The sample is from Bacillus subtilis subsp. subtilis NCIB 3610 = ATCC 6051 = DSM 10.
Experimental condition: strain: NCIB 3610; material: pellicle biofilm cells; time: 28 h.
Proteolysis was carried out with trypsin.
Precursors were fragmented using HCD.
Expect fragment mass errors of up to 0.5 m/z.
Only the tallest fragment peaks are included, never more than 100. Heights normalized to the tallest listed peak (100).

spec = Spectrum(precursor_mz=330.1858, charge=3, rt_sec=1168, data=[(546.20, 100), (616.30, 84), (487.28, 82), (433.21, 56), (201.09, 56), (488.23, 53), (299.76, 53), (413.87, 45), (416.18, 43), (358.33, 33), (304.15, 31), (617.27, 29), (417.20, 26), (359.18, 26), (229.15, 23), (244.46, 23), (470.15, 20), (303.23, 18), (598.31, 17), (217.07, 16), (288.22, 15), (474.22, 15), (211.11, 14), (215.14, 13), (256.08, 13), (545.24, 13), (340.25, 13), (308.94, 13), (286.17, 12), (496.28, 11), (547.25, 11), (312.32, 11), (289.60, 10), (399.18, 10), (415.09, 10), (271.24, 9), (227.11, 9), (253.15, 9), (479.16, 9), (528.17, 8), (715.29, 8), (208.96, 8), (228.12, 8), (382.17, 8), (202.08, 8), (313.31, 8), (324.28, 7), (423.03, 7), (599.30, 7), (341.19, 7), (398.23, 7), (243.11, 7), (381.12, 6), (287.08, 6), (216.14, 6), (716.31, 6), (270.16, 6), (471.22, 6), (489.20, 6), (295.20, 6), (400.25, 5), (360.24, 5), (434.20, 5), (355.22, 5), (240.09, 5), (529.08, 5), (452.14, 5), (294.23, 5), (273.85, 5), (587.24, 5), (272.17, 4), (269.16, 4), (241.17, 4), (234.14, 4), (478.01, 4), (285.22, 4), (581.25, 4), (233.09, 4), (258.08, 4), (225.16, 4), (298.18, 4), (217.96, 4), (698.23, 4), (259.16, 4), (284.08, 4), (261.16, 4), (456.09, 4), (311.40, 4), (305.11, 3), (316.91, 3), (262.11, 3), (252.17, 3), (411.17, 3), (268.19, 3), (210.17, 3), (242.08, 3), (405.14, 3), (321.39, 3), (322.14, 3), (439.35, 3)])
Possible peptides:
- GSIDEAKIR (confidence 0.80)
- RDTNILLSG (confidence 0.15)
The fragments do not clearly separate these candidates.
Fragment ions (top candidate): y4^2 or y6^3 at 244.46, b3 at 258.08, y2 at 288.22, y5^2 at 308.94, y3 at 416.18, y4 at 487.28, y5 at 616.30, y5+i at 617.27